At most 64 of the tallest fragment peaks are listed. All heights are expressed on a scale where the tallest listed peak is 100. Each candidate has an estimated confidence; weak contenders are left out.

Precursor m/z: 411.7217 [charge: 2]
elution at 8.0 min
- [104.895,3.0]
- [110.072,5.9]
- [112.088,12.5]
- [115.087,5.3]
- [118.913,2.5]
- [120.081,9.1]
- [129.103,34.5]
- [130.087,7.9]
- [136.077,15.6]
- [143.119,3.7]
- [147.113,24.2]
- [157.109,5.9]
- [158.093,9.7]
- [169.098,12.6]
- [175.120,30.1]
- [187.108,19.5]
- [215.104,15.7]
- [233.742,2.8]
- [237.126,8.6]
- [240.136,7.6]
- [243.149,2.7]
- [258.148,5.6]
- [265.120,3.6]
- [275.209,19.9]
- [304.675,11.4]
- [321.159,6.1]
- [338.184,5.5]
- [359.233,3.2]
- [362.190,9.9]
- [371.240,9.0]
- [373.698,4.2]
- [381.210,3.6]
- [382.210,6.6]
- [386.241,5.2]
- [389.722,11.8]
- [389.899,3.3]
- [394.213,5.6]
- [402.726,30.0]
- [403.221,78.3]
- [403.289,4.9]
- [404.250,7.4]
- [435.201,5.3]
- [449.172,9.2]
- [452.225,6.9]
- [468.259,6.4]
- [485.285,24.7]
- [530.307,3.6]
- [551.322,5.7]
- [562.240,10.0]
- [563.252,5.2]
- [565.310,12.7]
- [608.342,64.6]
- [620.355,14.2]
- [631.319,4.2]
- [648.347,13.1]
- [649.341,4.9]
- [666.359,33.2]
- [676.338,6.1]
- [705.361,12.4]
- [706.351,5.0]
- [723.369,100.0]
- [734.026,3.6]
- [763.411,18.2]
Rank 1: VDGFEKK [almost certain]
Molecular formula: C37H59N9O12 | Precursor mass error: +0.6 ppm | Intensity explained: 44% | Backbone bonds with an ion: 6 of 6 | Protein: DNA-directed RNA polymerase subunit alpha (rpoA, Q72CF4) | Precursor neutral mass: 821.429 Da
Assigned peaks: 723.369 -> y6, 608.342 -> y5, 129.103 -> y1-H2O, 147.113 -> y1, 275.209 -> y2, 187.108 -> a2, 215.104 -> b2, 705.361 -> y6-H2O, 304.675 -> y5++, 362.190 -> y6++, 449.172 -> DGFE internal, 120.081 -> F immonium, 130.087 -> y1-NH3, 404.250 -> y3, 676.338 -> b6, 551.322 -> y4, 386.241 -> y3-H2O, 706.351 -> y6-NH3

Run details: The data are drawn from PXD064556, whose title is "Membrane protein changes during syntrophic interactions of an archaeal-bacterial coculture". Species listed for the study: Nitratidesulfovibrio vulgaris str. Hildenborough and Methanococcus maripaludis S2. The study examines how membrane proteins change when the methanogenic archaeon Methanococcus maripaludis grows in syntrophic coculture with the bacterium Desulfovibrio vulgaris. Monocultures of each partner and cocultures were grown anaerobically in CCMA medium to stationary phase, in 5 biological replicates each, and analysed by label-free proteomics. Recorded for this sample: material: whole cells; medium: CCMA medium, anaerobic, 37 °C; time: stationary phase. Protein digestion was performed with trypsin. Acquisition details: instrument Orbitrap Exploris 480, fragmentation HCD.